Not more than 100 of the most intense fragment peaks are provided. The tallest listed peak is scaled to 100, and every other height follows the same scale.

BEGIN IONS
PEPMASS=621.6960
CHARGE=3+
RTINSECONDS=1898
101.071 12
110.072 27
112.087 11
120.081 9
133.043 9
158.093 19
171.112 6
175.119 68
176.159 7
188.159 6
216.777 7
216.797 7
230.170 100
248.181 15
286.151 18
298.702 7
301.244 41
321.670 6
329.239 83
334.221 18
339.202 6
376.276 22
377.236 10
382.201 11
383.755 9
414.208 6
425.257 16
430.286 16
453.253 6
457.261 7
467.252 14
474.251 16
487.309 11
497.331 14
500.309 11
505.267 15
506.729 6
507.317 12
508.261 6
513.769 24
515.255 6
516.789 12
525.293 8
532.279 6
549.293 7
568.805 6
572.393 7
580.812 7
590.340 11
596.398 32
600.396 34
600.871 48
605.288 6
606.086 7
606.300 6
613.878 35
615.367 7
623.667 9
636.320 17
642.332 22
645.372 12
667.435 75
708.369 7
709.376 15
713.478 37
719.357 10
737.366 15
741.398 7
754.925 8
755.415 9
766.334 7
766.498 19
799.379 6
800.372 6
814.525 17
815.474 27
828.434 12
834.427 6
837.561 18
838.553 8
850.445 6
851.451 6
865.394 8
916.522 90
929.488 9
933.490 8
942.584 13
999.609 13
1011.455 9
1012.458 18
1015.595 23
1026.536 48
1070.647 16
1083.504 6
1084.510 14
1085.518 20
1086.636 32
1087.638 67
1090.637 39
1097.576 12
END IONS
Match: [TMT6plex]-VPAVAVAPTSVHSSVGR (high, 99%)
Modified residues: a TMT 6/10/11-plex tag on the N-terminus
Precursor mass error: +4.5 ppm
Bonds covered: 12 of 16
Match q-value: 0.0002
Residues the ladder does not order: P2-A3, S13-G16
Matched peaks: 230.170: whole tag, 329.239: b1, 667.435: b5, 175.119: y1, 1026.536: y10, 301.244: a1, 596.398: b4, 110.072: Imm-H, 513.769: y10^2, 642.332: y6, 766.498: b6, 158.093: y1-17, 505.267: y5, 497.331: b3, 1097.576: y11, 828.434: y8, 112.087: Imm-R-17, 929.488: y9, 741.398: y7, 549.293: y11^2, 321.670: y6^2, 339.202: int PAVA
Likely also present: [TMT6plex]-DYQTLPDGHMPAMR/3 at m/z 620.97, with 474.251: y4, 508.261: b2, 605.288: y5, 636.320: b3, 737.366: b4, 1011.455: y9

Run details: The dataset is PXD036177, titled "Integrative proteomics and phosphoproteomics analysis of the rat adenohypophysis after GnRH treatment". Sample species: Rattus norvegicus. Adenohypophysis lysed in 8 M urea, reduced, alkylated, trypsin digested, TMT labelled, high-pH reverse-phase fractionated, IMAC phosphopeptide enrichment; EASY-nLC 1200 nanoLC coupled to Q Exactive HF-X, DDA, MaxQuant. Sample conditions: material: adenohypophysis; multiplexed conditions: negative control and GnRH (gonadorelin) treated. Cleavage enzyme: trypsin. How were the ions fragmented? By HCD.